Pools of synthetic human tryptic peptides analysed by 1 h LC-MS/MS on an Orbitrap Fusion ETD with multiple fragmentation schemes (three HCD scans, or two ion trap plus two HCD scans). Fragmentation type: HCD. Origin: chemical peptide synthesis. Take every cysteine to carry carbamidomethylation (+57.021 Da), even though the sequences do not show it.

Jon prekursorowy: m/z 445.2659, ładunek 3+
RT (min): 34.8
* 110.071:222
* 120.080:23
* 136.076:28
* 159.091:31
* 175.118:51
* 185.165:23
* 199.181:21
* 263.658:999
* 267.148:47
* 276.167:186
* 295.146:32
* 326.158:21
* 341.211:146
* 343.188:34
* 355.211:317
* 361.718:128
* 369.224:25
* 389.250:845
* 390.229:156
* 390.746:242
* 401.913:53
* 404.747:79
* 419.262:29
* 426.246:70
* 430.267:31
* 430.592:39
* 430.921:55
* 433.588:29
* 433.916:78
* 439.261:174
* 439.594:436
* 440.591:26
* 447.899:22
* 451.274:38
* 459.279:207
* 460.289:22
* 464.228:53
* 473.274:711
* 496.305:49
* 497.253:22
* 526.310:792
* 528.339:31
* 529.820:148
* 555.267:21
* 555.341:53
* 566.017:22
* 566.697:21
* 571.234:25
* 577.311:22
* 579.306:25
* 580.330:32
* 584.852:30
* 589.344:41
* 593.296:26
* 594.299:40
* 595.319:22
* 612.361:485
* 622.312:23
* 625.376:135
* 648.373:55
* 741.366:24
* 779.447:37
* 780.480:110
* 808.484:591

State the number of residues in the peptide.
Number of residues: 11.

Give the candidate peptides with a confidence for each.
WRLVGPVHLTR (secure)

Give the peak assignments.
mz,ion
110.07,immonium H
159.09,immonium W
175.12,y1
263.66,y4++
276.17,y2
326.16,b2-NH3
343.19,b2
355.21,b6++
361.72,y6++
389.25,y3
390.23,y7++
404.75,b7++
439.26,precursor-H2O+++
439.59,precursor-NH3+++
473.27,b8++
496.31,y9++
526.31,y4
529.82,b9++
555.34,b4
612.36,b5
625.38,y5
779.45,y7
808.48,b7

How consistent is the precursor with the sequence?
That is an error of -1.5 ppm, since the calculated m/z is 445.2666.

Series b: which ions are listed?
b2, b4, b5, b6, b7, b8 and b9.

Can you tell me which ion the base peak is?
m/z 263.658, ion y4++, the last 4 residues (HLTR), charge 2+.